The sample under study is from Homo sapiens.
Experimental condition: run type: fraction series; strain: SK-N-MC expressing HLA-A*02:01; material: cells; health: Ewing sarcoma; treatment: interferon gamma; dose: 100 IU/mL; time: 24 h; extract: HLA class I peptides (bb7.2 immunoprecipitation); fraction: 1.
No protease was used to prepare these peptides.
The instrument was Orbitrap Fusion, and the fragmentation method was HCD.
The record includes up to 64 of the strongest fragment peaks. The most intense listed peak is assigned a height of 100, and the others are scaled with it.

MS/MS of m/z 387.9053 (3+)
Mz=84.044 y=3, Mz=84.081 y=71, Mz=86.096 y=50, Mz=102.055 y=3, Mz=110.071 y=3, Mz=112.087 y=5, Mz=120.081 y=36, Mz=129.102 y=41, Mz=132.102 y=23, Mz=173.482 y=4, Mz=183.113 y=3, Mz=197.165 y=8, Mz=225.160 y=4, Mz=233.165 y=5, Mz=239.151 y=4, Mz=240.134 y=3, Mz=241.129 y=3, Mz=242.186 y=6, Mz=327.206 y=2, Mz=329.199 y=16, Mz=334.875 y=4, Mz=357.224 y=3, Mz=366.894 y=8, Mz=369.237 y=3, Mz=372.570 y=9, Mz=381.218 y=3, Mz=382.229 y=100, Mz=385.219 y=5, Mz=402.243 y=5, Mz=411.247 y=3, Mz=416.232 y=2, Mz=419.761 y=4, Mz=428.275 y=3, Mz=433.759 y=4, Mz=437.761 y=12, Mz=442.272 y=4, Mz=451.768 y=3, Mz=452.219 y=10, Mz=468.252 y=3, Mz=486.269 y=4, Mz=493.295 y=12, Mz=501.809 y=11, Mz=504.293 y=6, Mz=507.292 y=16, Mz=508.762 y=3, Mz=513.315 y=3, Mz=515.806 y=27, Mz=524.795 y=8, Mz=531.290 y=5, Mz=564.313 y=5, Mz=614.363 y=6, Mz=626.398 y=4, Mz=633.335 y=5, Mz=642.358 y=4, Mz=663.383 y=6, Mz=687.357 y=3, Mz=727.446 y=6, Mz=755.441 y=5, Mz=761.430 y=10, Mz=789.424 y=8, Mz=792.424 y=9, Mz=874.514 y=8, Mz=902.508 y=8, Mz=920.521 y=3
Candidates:
1. KLKEVREFL: very strong
Modified residues: none
Molecular formula: C54H92N14O14
Precursor mass error: +2.0 ppm
Matched intensity: 59%
Bonds covered: 6 of 8
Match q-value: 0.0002
Organism: Homo sapiens
Neutral mass: 1160.694 Da
Order not shown by the fragments: K1-L2, R6-E7
What each peak is:
E-H2O immonium	84.044
K-NH3 immonium	84.081
L/I immonium	86.096
E immonium	102.055
R-NH3 immonium	112.087
F immonium	120.081
y1	132.102
b2-NH3	225.160
b2	242.186
b6-NH3++	369.237
precursor-NH3+++	382.229
int(EVR)	385.219
b7-NH3++	433.759
b7++	442.272
b8-NH3++	507.292
int(KEVR)	513.315
b8++	515.806
y4	564.313
y5	663.383
y6	792.424
y7-H2O	902.508
y7	920.521